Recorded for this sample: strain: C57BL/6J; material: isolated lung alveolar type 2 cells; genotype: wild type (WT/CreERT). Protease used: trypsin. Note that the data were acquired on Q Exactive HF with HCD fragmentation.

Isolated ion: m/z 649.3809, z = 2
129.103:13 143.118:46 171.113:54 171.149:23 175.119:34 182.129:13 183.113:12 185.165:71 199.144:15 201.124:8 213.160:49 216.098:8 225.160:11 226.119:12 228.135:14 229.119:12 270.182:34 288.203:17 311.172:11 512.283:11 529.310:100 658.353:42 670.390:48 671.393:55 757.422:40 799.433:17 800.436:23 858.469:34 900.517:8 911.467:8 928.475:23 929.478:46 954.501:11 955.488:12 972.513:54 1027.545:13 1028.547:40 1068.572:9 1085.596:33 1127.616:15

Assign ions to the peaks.
| m/z | ion |
|---|---|
| 175.119 | y1 +R |
| 529.310 | y5 |
| 658.353 | y6 +E |
| 757.422 | y7 +V |
| 858.469 | y8 +T |
| 972.513 | y9 +N |
| 1085.596 | y10 +I |
| 213.160 | b2 +LV |
| 512.283 | y5-NH3 |
| 954.501 | y9-H2O |
| 955.488 | y9-NH3 |
| 1068.572 | y10-NH3 |
| 185.165 | a2 |
| 143.118 | internal AV-CO |
| 171.113 | internal AV |
| 183.113 | internal TV-H2O |
| 201.124 | internal TV |
| 216.098 | internal NT |
| 228.135 | internal IN |
| 229.119 | internal VE |

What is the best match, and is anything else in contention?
{"LVINTVEPSAVR": "99%"}

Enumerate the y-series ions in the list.
y1, y5, y6, y7, y8, y9 and y10.

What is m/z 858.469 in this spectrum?
Identity of m/z 858.469: y8 - the last 8 residues (TVEPSAVR), charge 1+.

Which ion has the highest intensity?
mz=529.310; ion=y5; description=the last 5 residues (PSAVR), charge 1+